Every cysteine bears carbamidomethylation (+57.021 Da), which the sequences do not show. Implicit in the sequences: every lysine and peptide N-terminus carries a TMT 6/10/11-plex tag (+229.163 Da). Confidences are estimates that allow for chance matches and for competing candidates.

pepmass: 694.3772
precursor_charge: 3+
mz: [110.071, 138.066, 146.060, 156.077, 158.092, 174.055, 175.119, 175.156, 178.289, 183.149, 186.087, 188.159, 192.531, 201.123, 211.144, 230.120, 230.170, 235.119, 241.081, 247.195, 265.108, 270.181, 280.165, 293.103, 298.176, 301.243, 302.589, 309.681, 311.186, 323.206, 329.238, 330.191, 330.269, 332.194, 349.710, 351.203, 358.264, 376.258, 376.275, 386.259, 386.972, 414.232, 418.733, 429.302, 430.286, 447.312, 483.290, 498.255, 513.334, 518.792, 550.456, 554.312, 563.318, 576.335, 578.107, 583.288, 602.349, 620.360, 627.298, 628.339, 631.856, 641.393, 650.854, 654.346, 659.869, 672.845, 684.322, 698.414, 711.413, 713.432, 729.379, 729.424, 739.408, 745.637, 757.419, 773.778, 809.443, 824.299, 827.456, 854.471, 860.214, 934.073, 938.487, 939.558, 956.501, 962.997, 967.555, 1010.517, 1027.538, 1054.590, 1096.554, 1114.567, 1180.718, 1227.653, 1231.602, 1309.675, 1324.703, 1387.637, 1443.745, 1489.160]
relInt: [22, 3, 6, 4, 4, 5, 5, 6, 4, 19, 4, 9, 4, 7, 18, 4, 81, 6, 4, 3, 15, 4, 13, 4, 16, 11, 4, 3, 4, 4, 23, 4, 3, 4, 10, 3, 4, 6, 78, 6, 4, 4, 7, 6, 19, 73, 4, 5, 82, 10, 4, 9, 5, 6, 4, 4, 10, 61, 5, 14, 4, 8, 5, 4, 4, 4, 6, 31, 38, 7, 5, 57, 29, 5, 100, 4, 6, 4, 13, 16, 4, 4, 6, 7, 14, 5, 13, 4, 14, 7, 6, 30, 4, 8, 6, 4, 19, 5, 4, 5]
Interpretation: VTW[Trp->Kynurenin]HPLSAEEGQHK
Reliability: 90%
Elemental formula: C87[13C]8H147N23[15N]2O27
Theoretical neutral mass: 2080.1107 Da
Share of listed intensity explained: 72%
Backbone bonds with an ion: 13 of 13
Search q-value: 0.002
Protein's organism: Mus musculus
Precursor neutral mass: 2080.110 Da
Ions assigned:
110.071  Imm-H
158.092  int(GQ-CO)
183.149  int(PL-CO)
186.087  int(GQ)
201.123  int(LS)
211.144  int(PL)
230.170  intact tag
235.119  int(HP)
280.165  int(PLS-H2O)
298.176  int(PLS)
301.243  a1+
329.238  b1+
349.710  y4++
358.264  y1-H2O+
376.275  y1+
414.232  y5++
418.733  b5-H2O++
430.286  b2+
498.255  int(PLSAE)
513.334  y2+
518.792  b7-H2O++
554.312  b8-H2O++
563.318  b8++
602.349  b3-H2O+
620.360  b3+
627.298  int(PLSAEE)
641.393  y3+
654.346  y10-NH3++
698.414  y4+
729.424  a4+
739.408  b4-H2O+
757.419  b4+
809.443  y5-H2O+
827.456  y5+
854.471  b5+
938.487  y6-H2O+
939.558  a6+
956.501  y6+
967.555  b6+
1010.517  y7-NH3+
1027.538  y7+
1054.590  b7+
1096.554  y8-H2O+
1114.567  y8+
1227.653  y9+
1324.703  y10+
1443.745  y11-H2O+

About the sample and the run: The specimen is from Mus musculus. Sample conditions: strain: C57BL/6J; genotype: wild type. The enzyme used for digestion was trypsin. The spectra were recorded on Orbitrap Fusion Lumos.